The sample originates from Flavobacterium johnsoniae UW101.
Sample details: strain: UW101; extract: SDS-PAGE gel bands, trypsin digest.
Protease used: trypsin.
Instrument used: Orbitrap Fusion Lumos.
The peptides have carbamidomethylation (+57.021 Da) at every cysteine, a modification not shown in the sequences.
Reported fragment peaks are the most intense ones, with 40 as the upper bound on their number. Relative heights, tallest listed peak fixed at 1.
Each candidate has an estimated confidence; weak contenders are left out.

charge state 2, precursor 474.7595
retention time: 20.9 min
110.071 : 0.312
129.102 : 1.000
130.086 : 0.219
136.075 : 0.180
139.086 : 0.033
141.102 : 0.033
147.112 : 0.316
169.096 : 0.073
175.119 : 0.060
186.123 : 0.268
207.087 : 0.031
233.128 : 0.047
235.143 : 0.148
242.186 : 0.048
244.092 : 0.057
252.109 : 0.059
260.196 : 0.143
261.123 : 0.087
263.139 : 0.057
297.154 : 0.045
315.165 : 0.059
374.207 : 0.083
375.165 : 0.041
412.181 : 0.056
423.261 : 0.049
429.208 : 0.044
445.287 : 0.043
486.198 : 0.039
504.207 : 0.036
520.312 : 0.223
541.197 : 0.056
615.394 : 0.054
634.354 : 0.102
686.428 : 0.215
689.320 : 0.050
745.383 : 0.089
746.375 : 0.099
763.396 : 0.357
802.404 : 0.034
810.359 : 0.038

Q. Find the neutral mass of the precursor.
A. Neutral mass: 947.504 Da; formula: (m/z − 1.00728) × 2.

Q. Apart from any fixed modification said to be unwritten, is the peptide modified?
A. None to report.

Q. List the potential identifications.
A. GKENPYLK (99%)

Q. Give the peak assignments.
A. 129.10 = y1-H2O, 130.09 = y1-NH3, 136.08 = imm Y, 147.11 = y1, 169.10 = b2-NH3, 186.12 = b2, 233.13 = internal PY-CO, 242.19 = y2-H2O, 244.09 = internal EN, 260.20 = y2, 261.12 = internal PY, 297.15 = b3-H2O, 315.17 = b3, 374.21 = internal PYL, 375.17 = internal NPY, 412.18 = b4-NH3, 423.26 = y3, 429.21 = b4, 504.21 = internal ENPY, 520.31 = y4, 634.35 = y5, 689.32 = b6, 745.38 = y6-H2O, 746.38 = y6-NH3, 763.40 = y6, 802.40 = b7

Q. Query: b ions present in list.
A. b2, b3, b4, b6 and b7.